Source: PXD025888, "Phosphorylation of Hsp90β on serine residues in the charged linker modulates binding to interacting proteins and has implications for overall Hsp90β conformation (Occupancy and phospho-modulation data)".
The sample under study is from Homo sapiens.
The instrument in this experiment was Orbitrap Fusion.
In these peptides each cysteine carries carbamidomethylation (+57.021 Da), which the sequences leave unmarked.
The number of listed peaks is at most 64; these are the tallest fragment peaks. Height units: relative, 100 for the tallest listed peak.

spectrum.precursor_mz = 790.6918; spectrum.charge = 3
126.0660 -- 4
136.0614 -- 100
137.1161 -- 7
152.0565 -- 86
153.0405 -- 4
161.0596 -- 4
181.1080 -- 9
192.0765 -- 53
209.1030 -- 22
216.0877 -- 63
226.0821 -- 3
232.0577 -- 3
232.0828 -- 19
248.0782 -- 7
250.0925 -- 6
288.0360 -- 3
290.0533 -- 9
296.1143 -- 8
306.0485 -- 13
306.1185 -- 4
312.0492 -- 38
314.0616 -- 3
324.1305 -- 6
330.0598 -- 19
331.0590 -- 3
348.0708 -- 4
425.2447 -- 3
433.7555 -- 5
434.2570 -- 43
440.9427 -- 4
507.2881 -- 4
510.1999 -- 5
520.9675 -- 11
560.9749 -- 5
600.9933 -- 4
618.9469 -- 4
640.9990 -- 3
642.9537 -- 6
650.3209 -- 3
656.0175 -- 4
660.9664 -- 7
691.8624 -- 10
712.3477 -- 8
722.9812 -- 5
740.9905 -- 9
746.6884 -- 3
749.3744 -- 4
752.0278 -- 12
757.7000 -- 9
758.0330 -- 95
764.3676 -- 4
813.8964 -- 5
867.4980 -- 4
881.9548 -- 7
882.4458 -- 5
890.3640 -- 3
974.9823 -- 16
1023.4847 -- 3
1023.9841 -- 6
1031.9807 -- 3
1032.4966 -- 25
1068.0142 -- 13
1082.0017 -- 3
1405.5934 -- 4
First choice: not identified
Neutral mass: 2369.054 Da